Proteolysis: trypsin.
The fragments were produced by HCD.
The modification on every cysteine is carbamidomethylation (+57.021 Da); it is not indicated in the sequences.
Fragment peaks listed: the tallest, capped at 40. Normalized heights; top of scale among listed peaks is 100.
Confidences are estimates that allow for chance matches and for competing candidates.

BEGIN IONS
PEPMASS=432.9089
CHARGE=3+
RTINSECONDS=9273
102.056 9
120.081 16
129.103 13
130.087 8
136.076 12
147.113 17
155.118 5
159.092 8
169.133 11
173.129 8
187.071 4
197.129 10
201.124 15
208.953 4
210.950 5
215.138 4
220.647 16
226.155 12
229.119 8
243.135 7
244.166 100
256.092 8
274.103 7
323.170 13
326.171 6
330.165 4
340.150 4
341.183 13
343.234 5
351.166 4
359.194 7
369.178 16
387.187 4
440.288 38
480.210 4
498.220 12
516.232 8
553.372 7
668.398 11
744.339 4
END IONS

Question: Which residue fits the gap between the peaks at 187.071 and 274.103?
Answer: Gap of 87.032 observed, consistent with residue mass 87.032 for serine (S).

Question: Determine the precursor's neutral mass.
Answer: Take the m/z, subtract 1.00728, multiply what remains by 3, and you get 1295.705 Da.

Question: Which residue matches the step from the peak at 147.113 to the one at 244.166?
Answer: Subtraction gives 97.053, which matches the residue mass of proline (P) (97.053).

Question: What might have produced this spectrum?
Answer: EGSIEIDIPVPK, probability 99%

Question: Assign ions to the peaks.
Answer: 147.113 is y1; 244.166 is y2; 343.234 is y3; 440.288 is y4; 220.647 is y4 2+; 553.372 is y5; 668.398 is y6; 187.071 is b2; 274.103 is b3; 387.187 is b4; 516.232 is b5; 744.339 is b7; 129.103 is y1-H2O; 130.087 is y1-NH3; 226.155 is y2-H2O; 256.092 is b3-H2O; 369.178 is b4-H2O; 498.220 is b5-H2O; 102.056 is a1; 359.194 is a4; 169.133 is int(PV-CO); 173.129 is int(SI-CO); 197.129 is int(PV); 201.124 is int(SI); 215.138 is int(IE-CO); 229.119 is int(ID); 243.135 is int(IE); 326.171 is int(DIP); 330.165 is int(SIE)

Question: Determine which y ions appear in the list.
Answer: y1, y2, y3, y4, y5 and y6.

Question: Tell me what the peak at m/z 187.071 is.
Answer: The peak at m/z 187.071 is b2: the first 2 residues (EG), charge 1+.